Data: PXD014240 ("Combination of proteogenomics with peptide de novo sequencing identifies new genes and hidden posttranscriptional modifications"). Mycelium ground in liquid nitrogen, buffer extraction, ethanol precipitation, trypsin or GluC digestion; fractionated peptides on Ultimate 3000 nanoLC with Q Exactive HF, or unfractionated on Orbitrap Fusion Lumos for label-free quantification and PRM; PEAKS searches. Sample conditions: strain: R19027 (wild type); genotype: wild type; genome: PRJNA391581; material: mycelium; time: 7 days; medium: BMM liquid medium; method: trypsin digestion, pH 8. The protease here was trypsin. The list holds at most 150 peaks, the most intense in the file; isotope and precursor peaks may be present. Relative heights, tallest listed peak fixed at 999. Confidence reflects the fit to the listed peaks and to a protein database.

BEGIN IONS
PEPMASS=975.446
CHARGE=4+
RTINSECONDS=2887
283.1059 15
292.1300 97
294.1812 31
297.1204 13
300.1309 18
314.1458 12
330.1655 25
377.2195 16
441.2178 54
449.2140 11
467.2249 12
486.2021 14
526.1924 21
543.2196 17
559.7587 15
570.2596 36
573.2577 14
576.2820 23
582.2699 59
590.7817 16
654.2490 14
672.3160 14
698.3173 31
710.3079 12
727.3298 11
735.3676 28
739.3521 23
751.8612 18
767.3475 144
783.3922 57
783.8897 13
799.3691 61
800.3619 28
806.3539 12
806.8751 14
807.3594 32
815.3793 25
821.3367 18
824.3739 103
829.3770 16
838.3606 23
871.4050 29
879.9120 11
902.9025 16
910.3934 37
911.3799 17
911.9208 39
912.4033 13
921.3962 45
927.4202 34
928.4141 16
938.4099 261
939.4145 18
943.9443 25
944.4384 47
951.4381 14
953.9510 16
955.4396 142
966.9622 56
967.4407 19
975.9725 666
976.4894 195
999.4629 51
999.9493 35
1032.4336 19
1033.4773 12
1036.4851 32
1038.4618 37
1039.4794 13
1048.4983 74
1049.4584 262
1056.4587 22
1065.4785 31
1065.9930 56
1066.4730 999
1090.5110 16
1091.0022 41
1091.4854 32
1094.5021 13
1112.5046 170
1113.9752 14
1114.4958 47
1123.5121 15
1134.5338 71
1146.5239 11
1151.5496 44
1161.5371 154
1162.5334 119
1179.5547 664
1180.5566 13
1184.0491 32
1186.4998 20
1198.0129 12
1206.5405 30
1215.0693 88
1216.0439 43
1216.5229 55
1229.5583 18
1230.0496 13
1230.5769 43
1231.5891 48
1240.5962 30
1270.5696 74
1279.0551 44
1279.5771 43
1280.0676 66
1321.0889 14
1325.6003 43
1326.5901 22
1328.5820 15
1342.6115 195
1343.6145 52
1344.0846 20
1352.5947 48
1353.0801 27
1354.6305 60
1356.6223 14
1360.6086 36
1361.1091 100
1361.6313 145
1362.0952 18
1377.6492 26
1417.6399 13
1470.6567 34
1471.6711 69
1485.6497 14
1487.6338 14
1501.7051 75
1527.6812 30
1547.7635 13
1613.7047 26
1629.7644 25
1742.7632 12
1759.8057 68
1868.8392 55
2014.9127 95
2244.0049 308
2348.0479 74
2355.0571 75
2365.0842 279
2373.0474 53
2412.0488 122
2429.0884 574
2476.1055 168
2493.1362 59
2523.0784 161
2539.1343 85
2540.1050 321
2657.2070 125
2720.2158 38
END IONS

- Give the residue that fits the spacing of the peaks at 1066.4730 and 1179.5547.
  The distance between the peaks is 113.0817, which fits the residue mass of leucine or isoleucine (L/I), 113.0841.

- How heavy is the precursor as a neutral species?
  That works out to 3897.755 Da: (m/z − 1.00728) × 4.

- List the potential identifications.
  DLTHNWGNQLYQGQNDQQEQFNKGQQTQEM[+15.9949]FK (confident)

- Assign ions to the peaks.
  292.1300  int YQ
294.1812  y2
300.1309  int GNQ
314.1458  int QGQ
330.1655  b3
377.2195  y3-CH4SO
441.2178  y3
449.2140  b4-H2O
467.2249  b4
570.2596  y4
672.3160  y16 3+
698.3173  y5
727.3298  b12-NH3 2+
735.3676  y6-CH4SO
739.3521  a6
767.3475  b6
783.3922  y13-CH4SO 2+
783.8897  y13-CH4SO 2+ M+1
799.3691  y6
806.3539  b7-H2O
806.8751  y13-NH3 2+
815.3793  y13 2+
824.3739  b7
871.4050  y14-NH3 2+
879.9120  y14 2+
910.3934  y7-NH3
921.3962  b8-NH3
927.4202  y7
938.4099  b8
939.4145  b8 M+1
943.9443  y15 2+
944.4384  y15 2+ M+1
999.4629  y16-NH3 2+
1033.4773  y17-CH4SO 2+
1038.4618  y8-NH3
1048.4983  y9-CH4SO
1049.4584  b9-NH3
1056.4587  y17-H2O 2+
1065.4785  y17 2+
1066.4730  b9
1094.5021  y9-H2O
1112.5046  y9
1113.9752  y18-NH3 2+
1161.5371  b10-H2O
1162.5334  b10-H2O M+1
1179.5547  b10
1180.5566  b10 M+1
1206.5405  y20-NH3 2+
1240.5962  y10
1270.5696  y21-NH3 2+
1279.0551  y21 2+
1321.0889  b22-H2O 2+
1325.6003  b11-NH3
1342.6115  b11
1343.6145  b11 M+1
1354.6305  y11
1360.6086  y22 2+
1361.1091  y22 2+ M+1
1470.6567  b12
1501.7051  y12
1527.6812  b13
1629.7644  y13
1868.8392  y15-H2O
2014.9127  y16
2244.0049  y18
2355.0571  y19-NH3
2365.0842  y20-CH4SO
2412.0488  y20-NH3
2429.0884  y20
2493.1362  y21-CH4SO
2539.1343  y21-H2O
2540.1050  y21-NH3
2720.2158  y22

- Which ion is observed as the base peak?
  For m/z 1066.4730, the assignment is b9: the first 9 residues (DLTHNWGNQ), charge 1+.

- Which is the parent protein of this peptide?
  Uncharacterized protein (SMACR_00508, A0A8S9A3A0), residues 201 to 232.

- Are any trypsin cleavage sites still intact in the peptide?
  1 (after K23).

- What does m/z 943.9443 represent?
  m/z 943.9443 is due to y15 2+, that is, the last 15 residues (QEQFNKGQQTQEMFK), charge 2+.